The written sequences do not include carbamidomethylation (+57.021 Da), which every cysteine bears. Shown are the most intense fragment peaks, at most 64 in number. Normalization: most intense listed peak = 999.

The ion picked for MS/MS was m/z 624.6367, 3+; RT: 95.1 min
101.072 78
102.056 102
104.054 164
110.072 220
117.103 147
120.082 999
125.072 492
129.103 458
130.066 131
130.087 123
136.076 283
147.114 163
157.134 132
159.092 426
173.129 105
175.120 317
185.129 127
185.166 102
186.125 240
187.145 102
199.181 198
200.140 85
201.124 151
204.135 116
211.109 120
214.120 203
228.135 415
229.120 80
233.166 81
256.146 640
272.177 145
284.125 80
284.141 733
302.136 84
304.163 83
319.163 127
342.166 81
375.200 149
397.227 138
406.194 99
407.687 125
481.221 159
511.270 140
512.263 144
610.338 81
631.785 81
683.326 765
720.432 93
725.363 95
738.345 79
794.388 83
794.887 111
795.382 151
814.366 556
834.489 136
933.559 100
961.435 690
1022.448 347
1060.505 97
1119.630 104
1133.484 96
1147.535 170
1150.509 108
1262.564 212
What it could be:
* PWLNVDSVFMGNHAER, 99%
Calculated monoisotopic mass: 1870.8785 Da
Error: +5.2 ppm
Intensity explained: 66%
Protein: Protein-glutamine gamma-glutamyltransferase E (TGM3, Q08188)
Organism: Homo sapiens
Residues the ladder does not order: P1-W2, G11-N12
Annotation: imm E at 102.056 | imm M at 104.054 | imm H at 110.072 | imm F at 120.082 | imm W at 159.092 | y1 at 175.120 | NV-CO internal at 186.125 | LN-CO internal at 200.140 | NV internal at 214.120 | LN internal at 228.135 | a2 at 256.146 | VDS-H2O internal at 284.125 | b2 at 284.141 | VDS internal at 302.136 | y2 at 304.163 | y6(2+) at 342.166 | y3 at 375.200 | b3 at 397.227 | y7(2+) at 407.687 | y8(2+) at 481.221 | b4 at 511.270 | y4 at 512.263 | b5 at 610.338 | y11(2+) at 631.785 | y6 at 683.326 | b6 at 725.363 | y13(2+) at 738.345 | b7-H2O at 794.388 | y14(2+) at 794.887 | y14(2+) iso1 at 795.382 | y7 at 814.366 | y8 at 961.435 | y9 at 1060.505 | y10 at 1147.535 | y11 at 1262.564

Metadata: The sample is from Homo sapiens. Fragmentation was carried out by HCD.